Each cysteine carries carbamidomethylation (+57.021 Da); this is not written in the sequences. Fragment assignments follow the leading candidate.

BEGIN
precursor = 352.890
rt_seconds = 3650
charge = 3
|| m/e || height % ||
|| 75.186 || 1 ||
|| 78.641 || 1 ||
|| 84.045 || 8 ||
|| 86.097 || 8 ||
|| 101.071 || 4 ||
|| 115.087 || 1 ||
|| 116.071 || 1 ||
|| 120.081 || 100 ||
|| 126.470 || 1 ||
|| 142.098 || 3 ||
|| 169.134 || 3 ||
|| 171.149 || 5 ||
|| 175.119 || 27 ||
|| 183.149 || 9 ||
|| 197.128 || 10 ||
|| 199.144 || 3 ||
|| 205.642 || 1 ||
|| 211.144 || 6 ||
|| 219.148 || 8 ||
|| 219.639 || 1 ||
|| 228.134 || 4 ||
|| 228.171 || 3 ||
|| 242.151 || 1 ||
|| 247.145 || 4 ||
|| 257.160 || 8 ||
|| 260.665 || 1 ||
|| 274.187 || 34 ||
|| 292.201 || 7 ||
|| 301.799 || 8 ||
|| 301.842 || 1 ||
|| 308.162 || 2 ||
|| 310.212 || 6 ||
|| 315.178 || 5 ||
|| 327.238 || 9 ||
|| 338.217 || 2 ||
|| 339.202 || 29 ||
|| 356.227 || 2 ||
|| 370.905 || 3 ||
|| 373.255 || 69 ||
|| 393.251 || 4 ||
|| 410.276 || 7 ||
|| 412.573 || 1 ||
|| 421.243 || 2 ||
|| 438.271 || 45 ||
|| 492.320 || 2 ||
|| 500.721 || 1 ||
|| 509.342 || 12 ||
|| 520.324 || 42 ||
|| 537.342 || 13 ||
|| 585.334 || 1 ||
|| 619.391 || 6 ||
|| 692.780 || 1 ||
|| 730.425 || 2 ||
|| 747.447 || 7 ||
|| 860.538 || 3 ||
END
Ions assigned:
* 175.119 = y1 +R
* 274.187 = y2 +V
* 373.255 = y3 +V
* 520.324 = y4 +F
* 260.665 = y4(2+)
* 619.391 = y5 +V
* 747.447 = y6 +Q
* 860.538 = y7 +L
* 197.128 = b2 +VP
* 310.212 = b3 +L
* 438.271 = b4 +Q
* 537.342 = b5 +V
* 257.160 = y2-NH3
* 356.227 = y3-NH3
* 730.425 = y6-NH3
* 292.201 = b3-H2O
* 421.243 = b4-NH3
* 169.134 = a2
* 410.276 = a4
* 509.342 = a5
* 171.149 = internal VV-CO
* 183.149 = internal PL-CO
* 199.144 = internal VV
* 211.144 = internal PL
* 219.148 = internal VF-CO
* 228.134 = internal QV
* 242.151 = internal LQ
* 247.145 = internal VF
* 339.202 = internal PLQ
* 84.045 = Imm-Q-NH3
* 86.097 = Imm-L/I
* 101.071 = Imm-Q
* 120.081 = Imm-F
Likeliest peptide: VPLQVFVVR
Posterior probability: 0.99
Molecular formula: C51H85N13O11
Calculated mass: 1055.6492 Da
Backbone bonds with an ion: 7 of 8
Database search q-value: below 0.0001
Protein match: aspartyl aminopeptidase (SMACR_08078, A0A8S8ZSI8)
Neutral mass: 1055.648 Da
Order not shown by the fragments: V1-P2

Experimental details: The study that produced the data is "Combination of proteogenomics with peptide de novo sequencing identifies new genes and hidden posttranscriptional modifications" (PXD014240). The sample originates from Sordaria macrospora. Recorded for this sample: strain: R19027 (wild type); genotype: wild type; genome: PRJNA391581; material: mycelium; time: 7 days; medium: BMM liquid medium; method: trypsin digestion, pH 8. Proteolysis: trypsin.